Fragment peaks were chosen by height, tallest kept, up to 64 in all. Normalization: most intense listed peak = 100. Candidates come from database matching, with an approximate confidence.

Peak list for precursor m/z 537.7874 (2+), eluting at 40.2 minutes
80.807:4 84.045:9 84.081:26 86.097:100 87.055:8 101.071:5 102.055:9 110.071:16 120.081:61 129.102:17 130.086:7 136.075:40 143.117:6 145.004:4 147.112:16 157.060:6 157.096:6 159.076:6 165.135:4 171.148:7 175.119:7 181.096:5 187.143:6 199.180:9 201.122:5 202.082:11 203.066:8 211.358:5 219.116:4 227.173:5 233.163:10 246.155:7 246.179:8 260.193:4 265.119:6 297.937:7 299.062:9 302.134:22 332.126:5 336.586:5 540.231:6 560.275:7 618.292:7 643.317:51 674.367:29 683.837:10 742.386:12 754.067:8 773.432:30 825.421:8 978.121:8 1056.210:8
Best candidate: SDVVELGEVK (confidence 99%)
Precursor mass error: -0.2 ppm; Matched intensity: 48%; Bond coverage: 6 of 9; Protein match: Dipeptidyl peptidase 3 (GSPATT00003396001, A0E5G8); Residues the ladder does not order: S1-D2, E5-L6, G7-E8
Peak assignments: Imm-E-H2O 84.05; Imm-K-NH3 84.08; Imm-L/I 86.10; Imm-E 102.06; y1-H2O 129.10; y1-NH3 130.09; y1 147.11; b2 203.07; y2 246.18; b3 302.13; b6 643.32; y6 674.37; y7 773.43

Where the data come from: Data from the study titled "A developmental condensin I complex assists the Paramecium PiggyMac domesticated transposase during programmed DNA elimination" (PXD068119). The analysed material came from Paramecium tetraurelia. For digestion, trypsin was used. Data were collected on timsTOF Pro 2.